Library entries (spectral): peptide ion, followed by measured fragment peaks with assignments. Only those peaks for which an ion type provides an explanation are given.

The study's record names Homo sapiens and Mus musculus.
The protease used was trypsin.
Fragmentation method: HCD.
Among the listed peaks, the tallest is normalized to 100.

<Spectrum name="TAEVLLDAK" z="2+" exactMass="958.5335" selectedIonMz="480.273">
<Mz>858.494 787.455 769.446 658.414 559.344 446.259 413.240 342.200 333.176 324.193 302.135 300.156 229.118 218.150 213.160 201.123 201.087 185.164 173.092 147.112 145.097 130.086 129.102</Mz>
<h>11.2 48.2 10.6 28.3 29.8 17.3 3.4 15.6 21.9 3.3 18.8 5.5 8.3 27.4 5.3 8.1 7.8 7.3 64.4 21.4 100.0 12.0 29.4</h>
<ion>"y8" "y7" "y7-H2O" "y6" "y5" "y4" "AEVL internal" "EVL internal" "y3" "EVL-H2O internal" "b3" "AEV internal" "EV internal" "y2" "VL internal" "y2-NH3" "AE internal" "VL-CO internal" "b2" "y1" "a2" "y1-NH3" "y1-H2O"</ion>
</Spectrum>
Confidence in the match: 99%

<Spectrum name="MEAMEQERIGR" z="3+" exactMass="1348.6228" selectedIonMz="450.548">
<Mz>1001.475 870.440 741.402 613.343 609.798 600.792 545.276 536.767 536.270 509.758 501.247 484.299 444.237 435.726 379.716 371.205 345.224 332.126 314.116 261.090 251.166 233.095 232.141 203.084 201.087 183.076 175.119 175.090 173.092 158.093 112.087</Mz>
<h>2.2 8.8 5.1 4.0 73.5 14.6 100.0 2.3 2.0 19.1 1.6 1.9 9.1 1.4 8.3 1.9 3.7 4.1 1.4 14.6 3.1 26.5 4.6 3.2 2.7 7.6 7.0 5.0 2.7 2.0 2.3</h>
<ion>"y8-NH3" "y7-NH3" "y6-NH3" "y5-NH3" "y10++" "y10-H2O++" "y9++" "y9-NH3++" "y9-H2O++" "y8++" "y8-NH3++" "y4-NH3" "y7++" "y7-NH3++" "y6++" "y6-NH3++" "y3" "b3" "b3-H2O" "b2" "y4++" "a2" "y2" "AM internal" "EA internal" "EA-H2O internal" "y1" "AM-CO internal" "EA-CO internal" "y1-NH3" "imm(R-NH3)"</ion>
</Spectrum>
Confidence in the match: 99%

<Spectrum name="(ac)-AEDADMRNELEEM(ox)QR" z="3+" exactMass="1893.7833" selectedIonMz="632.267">
<Mz>1074.417 891.370 882.858 882.368 859.374 826.853 821.379 818.353 817.855 794.853 769.340 737.337 733.819 708.295 701.821 676.307 644.306 579.256 515.258 358.124 303.179 243.099 175.119 114.055</Mz>
<h>23.4 36.5 15.8 23.8 52.0 83.9 18.2 15.0 13.3 79.6 56.3 46.1 48.9 45.1 43.2 74.6 96.9 29.1 13.3 36.3 14.7 31.5 34.7 100.0</h>
<ion>"b9" "y14++" "y14-NH3++" "y14-H2O++" "y14-CH4SO++" "y13++" "y6" "y13-H2O++ 13C" "y13-H2O++" "y13-CH4SO++" "y12++" "y12-CH4SO++" "y11++" "y5" "y11-CH4SO++" "y10++" "y10-CH4SO++" "y4" "y4-CH4SO" "b3" "y2" "b2" "y1" "b1"</ion>
</Spectrum>
Confidence in the match: 98%